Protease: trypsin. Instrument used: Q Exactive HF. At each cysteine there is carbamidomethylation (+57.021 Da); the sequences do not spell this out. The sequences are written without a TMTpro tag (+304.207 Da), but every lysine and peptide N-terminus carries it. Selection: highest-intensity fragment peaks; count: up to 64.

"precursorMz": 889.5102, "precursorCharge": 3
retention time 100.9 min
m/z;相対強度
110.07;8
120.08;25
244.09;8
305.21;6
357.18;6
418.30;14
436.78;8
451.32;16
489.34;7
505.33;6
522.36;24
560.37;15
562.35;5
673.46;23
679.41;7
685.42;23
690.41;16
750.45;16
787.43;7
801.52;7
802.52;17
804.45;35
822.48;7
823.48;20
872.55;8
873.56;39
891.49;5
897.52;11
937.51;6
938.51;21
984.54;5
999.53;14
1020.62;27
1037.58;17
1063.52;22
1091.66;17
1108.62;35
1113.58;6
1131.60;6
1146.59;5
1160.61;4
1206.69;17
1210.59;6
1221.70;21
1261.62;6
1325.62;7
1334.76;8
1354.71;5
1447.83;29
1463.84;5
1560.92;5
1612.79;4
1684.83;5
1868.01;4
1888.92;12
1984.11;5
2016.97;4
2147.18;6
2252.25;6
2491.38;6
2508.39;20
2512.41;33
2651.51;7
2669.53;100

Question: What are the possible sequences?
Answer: IAALQAFADQLIAVDHYAK [near certain]

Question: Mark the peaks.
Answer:
110.07  imm H
120.08  imm F
305.21  tag ion
357.18  internal DQL
418.30  b1
451.32  y1
489.34  b2
505.33  y2-NH3
522.36  y2
560.37  b3
673.46  b4
685.42  y3
801.52  b5
822.48  y4
872.55  b6
937.51  y5
1108.62  b18++